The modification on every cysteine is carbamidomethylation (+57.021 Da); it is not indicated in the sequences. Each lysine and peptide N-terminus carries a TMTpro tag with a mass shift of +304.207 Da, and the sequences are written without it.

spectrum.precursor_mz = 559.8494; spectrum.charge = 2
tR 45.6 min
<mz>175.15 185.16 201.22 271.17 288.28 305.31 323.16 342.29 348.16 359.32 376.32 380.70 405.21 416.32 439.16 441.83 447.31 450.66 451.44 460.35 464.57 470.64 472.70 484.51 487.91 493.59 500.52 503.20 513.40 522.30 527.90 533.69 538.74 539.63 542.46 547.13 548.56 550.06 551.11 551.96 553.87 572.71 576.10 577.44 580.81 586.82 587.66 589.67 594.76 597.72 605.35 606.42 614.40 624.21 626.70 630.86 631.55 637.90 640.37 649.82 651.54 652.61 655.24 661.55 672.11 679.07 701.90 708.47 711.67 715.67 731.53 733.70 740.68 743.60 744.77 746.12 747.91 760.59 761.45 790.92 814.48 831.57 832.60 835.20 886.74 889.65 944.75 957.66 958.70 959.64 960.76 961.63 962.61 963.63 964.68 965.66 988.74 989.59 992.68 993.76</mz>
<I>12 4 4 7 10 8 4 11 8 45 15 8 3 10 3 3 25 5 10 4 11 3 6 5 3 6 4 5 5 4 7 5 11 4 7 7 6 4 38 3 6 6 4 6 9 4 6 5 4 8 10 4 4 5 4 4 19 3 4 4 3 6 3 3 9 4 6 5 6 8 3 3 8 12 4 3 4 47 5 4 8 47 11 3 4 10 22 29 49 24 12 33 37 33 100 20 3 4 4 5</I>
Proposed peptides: {"AALAEALR": "almost certain, 99%"}
Modified residues: only the fixed ones
Chemical formula: C43[13C]7H88N12[15N]2O14
Calculated mass: 1117.6780 Da
Share of listed intensity explained: 30%
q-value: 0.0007
Observed mass: 1117.684 Da
Residues whose order the peaks leave open: L3-A4
Peak identities: 175.15 y1, 288.28 y2, 359.32 y3, 743.60 y7, 376.32 b1, 447.31 b2, 631.55 b4, 760.59 b5, 831.57 b6, 944.75 b7, 342.29 y3-NH3, 551.11 parent-H2O^2+, 744.77 y7 M+1, 761.45 b5 M+1, 832.60 b6 M+1

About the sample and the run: The sample is from Homo sapiens. Sample conditions: strain: Ramos; material: cells. Digestion was done with trypsin. The experiment used CID for fragmentation. Low-resolution MS/MS; allow 0.5 m/z on fragment masses.